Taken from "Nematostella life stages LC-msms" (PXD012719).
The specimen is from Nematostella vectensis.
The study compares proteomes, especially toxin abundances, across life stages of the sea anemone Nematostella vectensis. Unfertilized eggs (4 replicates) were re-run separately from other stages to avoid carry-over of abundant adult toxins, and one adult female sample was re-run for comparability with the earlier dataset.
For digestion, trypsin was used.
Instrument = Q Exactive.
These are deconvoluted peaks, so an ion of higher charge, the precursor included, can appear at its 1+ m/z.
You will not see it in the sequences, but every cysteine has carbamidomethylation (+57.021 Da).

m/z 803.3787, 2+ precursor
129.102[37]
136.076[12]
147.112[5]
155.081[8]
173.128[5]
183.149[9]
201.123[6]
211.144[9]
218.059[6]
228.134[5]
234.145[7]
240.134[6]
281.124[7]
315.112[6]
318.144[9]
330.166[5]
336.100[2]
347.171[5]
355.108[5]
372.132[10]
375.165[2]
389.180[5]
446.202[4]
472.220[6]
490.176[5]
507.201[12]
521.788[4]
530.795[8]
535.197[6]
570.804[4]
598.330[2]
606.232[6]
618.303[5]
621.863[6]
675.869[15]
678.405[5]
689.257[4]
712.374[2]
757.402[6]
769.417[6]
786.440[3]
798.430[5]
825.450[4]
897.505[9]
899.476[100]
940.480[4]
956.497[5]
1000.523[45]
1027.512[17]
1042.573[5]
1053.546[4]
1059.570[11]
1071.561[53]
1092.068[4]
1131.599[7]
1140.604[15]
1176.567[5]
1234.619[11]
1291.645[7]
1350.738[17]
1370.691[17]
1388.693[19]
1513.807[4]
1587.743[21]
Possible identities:
  CGPGYATPIAAMSGPR | fairly confident
Share of listed intensity explained: 54%
Bond coverage: 7 of 15
Protein's organism: Nematostella vectensis
Precursor neutral mass: 1604.743 Da
Stretches of unproven order: C1-G2, P8-A10, A11-R16
Ions assigned:
129.102[37] ?
136.076[12] immonium Y
147.112[5] ?
155.081[8] int GP
173.128[5] ?
183.149[9] int PI-CO
201.123[6] ?
211.144[9] int PI
218.059[6] b2
228.134[5] ?
234.145[7] ?
240.134[6] ?
281.124[7] ?
315.112[6] b3
318.144[9] int PGY
330.166[5] ?
336.100[2] ?
347.171[5] ?
355.108[5] ?
372.132[10] b4
375.165[2] int GPGY
389.180[5] int PGYA
446.202[4] ?
472.220[6] ?
490.176[5] ?
507.201[12] a5
521.788[4] ?
530.795[8] ?
535.197[6] b5
570.804[4] ?
598.330[2] ?
606.232[6] b6
618.303[5] y6
621.863[6] ?
675.869[15] ?
678.405[5] ?
689.257[4] ?
712.374[2] ?
757.402[6] ?
769.417[6] ?
786.440[3] ?
798.430[5] ?
825.450[4] ?
897.505[9] ?
899.476[100] y9
940.480[4] ?
956.497[5] ?
1000.523[45] y10
1027.512[17] ?
1042.573[5] ?
1053.546[4] y11-H2O
1059.570[11] ?
1071.561[53] y11
1092.068[4] ?
1131.599[7] ?
1140.604[15] ?
1176.567[5] ?
1234.619[11] y12
1291.645[7] y13
1350.738[17] ?
1370.691[17] y14-H2O
1388.693[19] y14
1513.807[4] ?
1587.743[21] ?